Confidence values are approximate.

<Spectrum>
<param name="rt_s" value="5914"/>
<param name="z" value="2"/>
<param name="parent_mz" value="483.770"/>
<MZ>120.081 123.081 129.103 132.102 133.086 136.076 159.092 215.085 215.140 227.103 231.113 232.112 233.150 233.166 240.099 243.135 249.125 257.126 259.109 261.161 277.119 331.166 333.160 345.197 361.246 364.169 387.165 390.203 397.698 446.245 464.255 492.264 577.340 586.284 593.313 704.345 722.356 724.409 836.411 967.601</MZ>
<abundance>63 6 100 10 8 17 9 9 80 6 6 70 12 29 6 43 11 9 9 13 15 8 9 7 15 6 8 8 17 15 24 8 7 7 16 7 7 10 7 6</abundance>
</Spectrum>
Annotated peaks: 120.081: imm(F); 132.102: y1; 215.140: a2; 232.112: internal CK; 233.150: y2; 233.166: internal FI-28; 243.135: b2; 249.125: internal EF-28; 259.109: internal EF-18; 261.161: internal FI; 277.119: internal EF; 333.160: internal CKT; 345.197: internal ICK; 361.246: y3; 364.169: internal FIC; 390.203: b3; 446.245: y4-18; 464.255: y4; 492.264: internal FICK; 577.340: y5; 724.409: y6
Suggested sequence: IEFICKTI - very strong
Theoretical neutral mass: 965.5256 Da
Intensity explained: 64%
Backbone bonds with an ion: 6 of 7
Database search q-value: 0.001
Protein match: T-complex protein 1 subunit delta (CCT4, P50991)
Position in protein: 333-340
Organism: Homo sapiens
Observed mass: 965.525 Da

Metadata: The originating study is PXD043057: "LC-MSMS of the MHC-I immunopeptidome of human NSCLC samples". Source species: Homo sapiens. Sample details: material: lung tumor tissue; clinical group: non-small cell lung carcinoma; extract: MHC class I immunoprecipitation (W6/32), eluted peptides. Which protease was used? None; the peptides were measured undigested. Source instrument: orbitrap.